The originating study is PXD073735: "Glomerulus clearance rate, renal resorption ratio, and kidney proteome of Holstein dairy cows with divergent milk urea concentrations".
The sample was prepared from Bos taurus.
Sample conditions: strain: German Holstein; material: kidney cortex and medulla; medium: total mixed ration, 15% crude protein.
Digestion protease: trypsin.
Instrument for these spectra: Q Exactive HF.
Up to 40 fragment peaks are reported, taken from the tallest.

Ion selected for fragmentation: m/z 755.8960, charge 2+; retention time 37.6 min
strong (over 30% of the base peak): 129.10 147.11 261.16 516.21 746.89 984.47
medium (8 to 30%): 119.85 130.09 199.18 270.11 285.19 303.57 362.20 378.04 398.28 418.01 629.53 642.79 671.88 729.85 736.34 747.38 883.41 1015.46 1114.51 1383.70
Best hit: KGVLETFSGTETNK
ID confidence: 0.90
Monoisotopic mass: 1509.7675 Da
Explained intensity: 52%
Source protein: GTP:AMP phosphotransferase AK3, mitochondrial (AK3, P08760)
Precursor neutral mass: 1509.777 Da
Residues the ladder does not order: K1-V3, T6-F7, S8-E11
Fragment ions:
147.11: y1 +K
261.16: y2 +N
362.20: y3 +T
736.34: y7
984.47: y9 +TF
285.19: b3 +KGV
398.28: b4 +L
129.10: y1-H2O
130.09: y1-NH3
746.89: precursor-H2O²⁺
747.38: precursor-NH3²⁺